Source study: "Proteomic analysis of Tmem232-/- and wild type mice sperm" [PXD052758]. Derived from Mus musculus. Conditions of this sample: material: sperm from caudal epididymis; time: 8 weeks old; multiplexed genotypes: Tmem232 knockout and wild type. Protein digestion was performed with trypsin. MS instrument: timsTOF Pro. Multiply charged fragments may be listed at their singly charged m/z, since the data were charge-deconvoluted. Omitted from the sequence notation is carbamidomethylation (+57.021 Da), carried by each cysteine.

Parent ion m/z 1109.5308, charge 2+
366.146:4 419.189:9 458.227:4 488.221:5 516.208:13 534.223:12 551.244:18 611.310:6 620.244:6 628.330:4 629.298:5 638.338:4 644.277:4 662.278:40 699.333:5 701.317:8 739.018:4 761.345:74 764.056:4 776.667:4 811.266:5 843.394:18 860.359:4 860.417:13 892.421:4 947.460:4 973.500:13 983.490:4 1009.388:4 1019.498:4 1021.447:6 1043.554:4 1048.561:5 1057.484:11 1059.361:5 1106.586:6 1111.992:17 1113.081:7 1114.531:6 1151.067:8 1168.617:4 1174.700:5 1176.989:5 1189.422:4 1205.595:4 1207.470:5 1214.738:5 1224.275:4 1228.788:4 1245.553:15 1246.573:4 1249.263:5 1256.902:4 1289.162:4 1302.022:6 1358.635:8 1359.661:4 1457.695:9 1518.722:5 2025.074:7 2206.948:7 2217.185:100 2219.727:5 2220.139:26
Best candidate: (+26)-AGYTDQVVIGMDVAASEFYR (confidence 0.40) or something unlisted (confidence 0.60)
Observed mass: 2217.047 Da
Ion assignments:
419.19 b4
516.21 b5-18
534.22 b5
644.28 b6-18
662.28 b6
701.32 y5
761.35 b7
843.39 y7
860.42 b8
973.50 b9
1057.48 y9
1245.55 y11
1358.64 y12
1457.70 y13